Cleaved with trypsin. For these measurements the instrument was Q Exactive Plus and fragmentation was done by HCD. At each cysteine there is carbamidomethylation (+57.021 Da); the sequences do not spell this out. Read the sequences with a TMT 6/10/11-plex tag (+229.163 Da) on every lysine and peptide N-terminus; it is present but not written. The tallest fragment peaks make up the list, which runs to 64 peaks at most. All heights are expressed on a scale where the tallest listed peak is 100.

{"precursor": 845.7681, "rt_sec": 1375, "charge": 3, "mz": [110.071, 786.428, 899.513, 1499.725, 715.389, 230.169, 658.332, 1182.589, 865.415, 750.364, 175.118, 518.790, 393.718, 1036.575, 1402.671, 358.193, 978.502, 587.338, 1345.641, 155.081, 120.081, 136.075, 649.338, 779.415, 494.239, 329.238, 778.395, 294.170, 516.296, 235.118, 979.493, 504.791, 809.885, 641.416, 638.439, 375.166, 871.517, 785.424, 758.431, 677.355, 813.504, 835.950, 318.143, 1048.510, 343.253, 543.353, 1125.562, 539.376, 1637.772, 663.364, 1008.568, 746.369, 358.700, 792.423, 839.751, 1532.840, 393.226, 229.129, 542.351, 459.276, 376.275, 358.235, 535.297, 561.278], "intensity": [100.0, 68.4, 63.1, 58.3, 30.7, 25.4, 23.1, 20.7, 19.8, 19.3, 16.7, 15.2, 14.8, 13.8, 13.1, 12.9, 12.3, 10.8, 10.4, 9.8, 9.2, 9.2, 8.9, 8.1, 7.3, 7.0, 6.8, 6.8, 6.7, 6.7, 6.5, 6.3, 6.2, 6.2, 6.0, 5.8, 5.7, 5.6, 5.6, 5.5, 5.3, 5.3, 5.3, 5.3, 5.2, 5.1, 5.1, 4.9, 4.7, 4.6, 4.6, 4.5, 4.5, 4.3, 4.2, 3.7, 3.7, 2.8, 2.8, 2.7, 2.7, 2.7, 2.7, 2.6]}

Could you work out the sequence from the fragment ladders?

Taking the precursor at m/z 845.7681 with its charge of 3+, we get a neutral mass of 2534.282 Da.

The y series goes from the C-terminus, and its starting value is water plus a proton (19.018):
y1 175.118: +156.100 = R
y3 393.226: +218.108 = tentatively A + F, order unknown
y5 535.297: +142.071 = perhaps A + A
y6 649.338: +114.041 = N
y7 778.395: +129.057 = E
y8 865.415: +87.020 = S
y9 978.502: +113.087 = L/I
y10 1125.562: +147.060 = F
y11 1182.589: +57.027 = G
y12 1345.641: +163.052 = Y
y13 1402.671: +57.030 = G
y14 1499.725: +97.054 = P
Last y ion to MH+: 1035.56 = a gap (residues unknown)

b ladder, starting at 1.007 for a proton, read from the N-terminus:
b1 358.235: +357.228 = Q with the terminal +229.16
b2 459.276: +101.041 = T
b3 516.296: +57.020 = G
b4 587.338: +71.042 = A
b5 715.389: +128.051 = Q
b6 786.428: +71.039 = A
b7 899.513: +113.085 = L/I
b8 1036.575: +137.062 = H

Sequence with mass gaps: QTGAQALHPGYGFLSEN<142.071><218.108>R. L stands for leucine or isoleucine, which have the same mass.

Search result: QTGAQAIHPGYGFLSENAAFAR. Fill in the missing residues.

AA accounts for the 142.071 gap (calc. 142.074).
FA accounts for the 218.108 gap (calc. 218.106).
Its calculated mass is 2534.287 Da, and the precursor gives 2534.282.

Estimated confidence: high
Fragment matches:
ion	m/z
y(1)	175.12
y(3)	393.23
y(5)	535.30
y(6)	649.34
y(7)	778.40
y(8)	865.42
y(9)	978.50
y(10)	1125.56
y(11)	1182.59
y(12)	1345.64
y(13)	1402.67
y(14)	1499.73
y(14)^2	750.36
b(1)	358.24
b(2)	459.28
b(3)	516.30
b(4)	587.34
b(5)	715.39
b(6)	786.43
b(7)	899.51
b(8)	1036.58
b(8)^2	518.79
b(11)^2	677.36
b(13)^2	779.42
b(14)^2	835.95
y(2)-NH3	229.13
y(15)-H2O^2	809.89
a(6)	758.43
a(7)	871.52
parent-H2O^3	839.75
internal PG	155.08
internal HP	235.12
internal PGY	318.14
internal PGYG	375.17
Imm-H	110.07
Imm-F	120.08
Imm-Y	136.08
cleaved tag	230.17